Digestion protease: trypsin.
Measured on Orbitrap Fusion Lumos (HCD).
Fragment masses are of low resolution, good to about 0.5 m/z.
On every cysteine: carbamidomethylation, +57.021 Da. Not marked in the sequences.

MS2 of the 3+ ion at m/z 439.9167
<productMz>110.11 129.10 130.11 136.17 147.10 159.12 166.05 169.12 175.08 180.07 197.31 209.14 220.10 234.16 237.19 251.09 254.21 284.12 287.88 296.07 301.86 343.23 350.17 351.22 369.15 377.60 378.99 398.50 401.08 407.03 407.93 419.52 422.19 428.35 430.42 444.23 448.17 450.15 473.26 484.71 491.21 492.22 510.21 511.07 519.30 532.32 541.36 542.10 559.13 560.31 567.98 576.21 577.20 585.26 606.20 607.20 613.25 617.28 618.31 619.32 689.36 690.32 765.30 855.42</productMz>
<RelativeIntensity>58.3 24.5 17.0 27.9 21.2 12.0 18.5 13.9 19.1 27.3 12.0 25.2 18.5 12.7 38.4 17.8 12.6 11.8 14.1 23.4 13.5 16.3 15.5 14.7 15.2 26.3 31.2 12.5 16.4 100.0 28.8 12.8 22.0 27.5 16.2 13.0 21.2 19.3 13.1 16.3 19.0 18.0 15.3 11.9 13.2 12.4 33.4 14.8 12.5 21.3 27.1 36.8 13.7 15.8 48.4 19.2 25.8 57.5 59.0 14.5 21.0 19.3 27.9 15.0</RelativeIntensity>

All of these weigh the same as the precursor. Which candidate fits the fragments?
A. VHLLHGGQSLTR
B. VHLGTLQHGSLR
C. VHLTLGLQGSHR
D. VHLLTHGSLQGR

D, that is, VHLLTHGSLQGR. Count of matched b and y ions: 8 for A, 9 for B, 6 for C and 12 for D.

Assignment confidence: firm
Explained peaks:
175.08 → y1
473.26 → y4
560.31 → y5
617.28 → y6
377.60 → y7++
855.42 → y8
428.35 → y8++
484.71 → y9++
541.36 → y10++
407.03 → y11+++
237.19 → b2
350.17 → b3
209.14 → a2
110.11 → H immonium